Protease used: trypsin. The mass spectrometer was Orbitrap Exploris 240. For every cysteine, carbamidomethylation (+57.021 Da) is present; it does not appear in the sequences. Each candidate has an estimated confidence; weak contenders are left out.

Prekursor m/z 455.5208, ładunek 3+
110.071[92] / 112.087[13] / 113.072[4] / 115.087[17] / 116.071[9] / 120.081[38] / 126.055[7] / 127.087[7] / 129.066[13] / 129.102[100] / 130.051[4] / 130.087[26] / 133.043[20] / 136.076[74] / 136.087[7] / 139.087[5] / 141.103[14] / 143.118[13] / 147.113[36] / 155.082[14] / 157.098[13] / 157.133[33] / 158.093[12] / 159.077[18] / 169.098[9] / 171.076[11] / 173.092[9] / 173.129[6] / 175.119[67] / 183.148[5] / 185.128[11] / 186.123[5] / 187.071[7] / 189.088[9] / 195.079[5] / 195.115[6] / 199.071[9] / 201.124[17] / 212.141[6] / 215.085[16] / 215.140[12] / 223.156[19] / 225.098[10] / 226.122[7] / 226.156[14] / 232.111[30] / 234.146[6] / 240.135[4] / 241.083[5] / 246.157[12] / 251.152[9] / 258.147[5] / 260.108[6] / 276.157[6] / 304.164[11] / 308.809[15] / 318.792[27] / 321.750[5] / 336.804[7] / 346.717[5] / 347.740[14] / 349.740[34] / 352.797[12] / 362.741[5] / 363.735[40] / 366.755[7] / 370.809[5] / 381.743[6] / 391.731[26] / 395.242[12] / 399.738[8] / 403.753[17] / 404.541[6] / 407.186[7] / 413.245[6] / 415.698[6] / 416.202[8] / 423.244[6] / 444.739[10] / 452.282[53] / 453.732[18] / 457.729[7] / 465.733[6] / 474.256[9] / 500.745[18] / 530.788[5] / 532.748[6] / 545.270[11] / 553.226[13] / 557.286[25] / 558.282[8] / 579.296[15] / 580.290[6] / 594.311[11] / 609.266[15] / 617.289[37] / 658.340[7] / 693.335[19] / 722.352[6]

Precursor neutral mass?
It comes to 1363.541 Da, via (m/z − 1.00728) × 3.

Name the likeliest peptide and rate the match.
CVCDHNFQER [confident]

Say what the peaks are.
{"110.071": "imm H", "112.087": "imm R-17", "120.081": "imm F", "133.043": "a1", "158.093": "y1-17", "175.119": "y1", "232.111": "a2", "260.108": "b2", "304.164": "y2", "407.186": "y6-17^2", "415.698": "y6^2", "553.226": "y8^2", "579.296": "y4", "693.335": "y5"}

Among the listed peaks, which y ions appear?
y1, y2, y4, y5, y6 and y8.

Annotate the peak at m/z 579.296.
Assignment for m/z 579.296: y4, i.e. the last 4 residues (FQER), charge 1+.

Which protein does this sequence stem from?
Low-density lipoprotein receptor-related protein 1B (LRP1B, G1TD94), residues 3867 to 3876.